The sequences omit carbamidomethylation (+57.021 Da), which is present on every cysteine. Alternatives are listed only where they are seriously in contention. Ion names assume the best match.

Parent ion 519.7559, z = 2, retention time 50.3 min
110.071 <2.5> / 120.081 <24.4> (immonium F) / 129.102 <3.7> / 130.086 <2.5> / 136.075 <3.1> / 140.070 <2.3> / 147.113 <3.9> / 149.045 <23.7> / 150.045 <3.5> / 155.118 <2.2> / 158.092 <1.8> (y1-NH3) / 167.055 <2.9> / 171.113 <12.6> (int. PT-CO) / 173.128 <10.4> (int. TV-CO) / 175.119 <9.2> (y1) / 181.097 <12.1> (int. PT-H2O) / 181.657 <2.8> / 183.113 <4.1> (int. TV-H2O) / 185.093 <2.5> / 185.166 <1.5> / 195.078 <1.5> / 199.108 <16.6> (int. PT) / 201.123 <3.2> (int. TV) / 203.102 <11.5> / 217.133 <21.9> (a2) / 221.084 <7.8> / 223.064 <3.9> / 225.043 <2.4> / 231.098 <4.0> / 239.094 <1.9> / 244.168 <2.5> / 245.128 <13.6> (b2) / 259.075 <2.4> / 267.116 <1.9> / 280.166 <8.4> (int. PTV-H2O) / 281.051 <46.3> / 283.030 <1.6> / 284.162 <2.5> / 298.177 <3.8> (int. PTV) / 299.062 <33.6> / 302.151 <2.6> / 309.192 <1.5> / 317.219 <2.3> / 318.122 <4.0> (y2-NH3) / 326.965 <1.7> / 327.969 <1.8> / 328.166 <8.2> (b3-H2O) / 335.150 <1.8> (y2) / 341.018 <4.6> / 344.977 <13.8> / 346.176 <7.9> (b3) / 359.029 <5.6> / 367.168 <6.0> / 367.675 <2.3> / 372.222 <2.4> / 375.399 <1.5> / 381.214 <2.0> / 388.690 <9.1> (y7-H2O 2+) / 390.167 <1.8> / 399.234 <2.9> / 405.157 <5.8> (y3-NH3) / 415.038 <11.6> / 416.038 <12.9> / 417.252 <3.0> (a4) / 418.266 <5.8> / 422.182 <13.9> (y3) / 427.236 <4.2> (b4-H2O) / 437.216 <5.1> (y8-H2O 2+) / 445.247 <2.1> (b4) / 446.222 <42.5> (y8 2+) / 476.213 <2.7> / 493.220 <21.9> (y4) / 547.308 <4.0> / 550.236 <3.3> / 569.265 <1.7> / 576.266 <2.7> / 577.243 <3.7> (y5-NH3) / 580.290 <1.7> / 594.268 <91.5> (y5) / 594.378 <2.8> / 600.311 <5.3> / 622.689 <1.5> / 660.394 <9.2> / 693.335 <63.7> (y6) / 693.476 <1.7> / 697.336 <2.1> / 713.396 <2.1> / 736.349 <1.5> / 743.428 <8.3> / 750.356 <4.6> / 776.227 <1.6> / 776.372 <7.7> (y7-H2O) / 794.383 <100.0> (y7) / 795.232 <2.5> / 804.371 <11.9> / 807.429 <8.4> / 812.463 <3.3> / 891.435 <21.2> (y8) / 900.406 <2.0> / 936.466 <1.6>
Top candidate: FPTVTASCR, probability 0.99
Molecular formula: C44H71N13O14S; Calculated mass: 1037.4964 Da; Error: +0.8 ppm; Bond coverage: 8 of 8; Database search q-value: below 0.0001; From protein: L-aspartate oxidase (nadB, P9WJJ9); Residues whose order the peaks leave open: none
Further peaks fit a co-eluting peptide: TEM[+15.9949]LETGLK [z=2] - y1 147.113, b2 231.098, y3 317.219, y4 418.266, y5 547.308, y6 660.394, y7 807.429, y8 936.466

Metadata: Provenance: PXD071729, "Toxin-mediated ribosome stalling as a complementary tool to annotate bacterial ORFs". Taxonomy: Mycobacterium tuberculosis H37Rv. The digesting enzyme was trypsin. Analysis was carried out on Orbitrap Eclipse.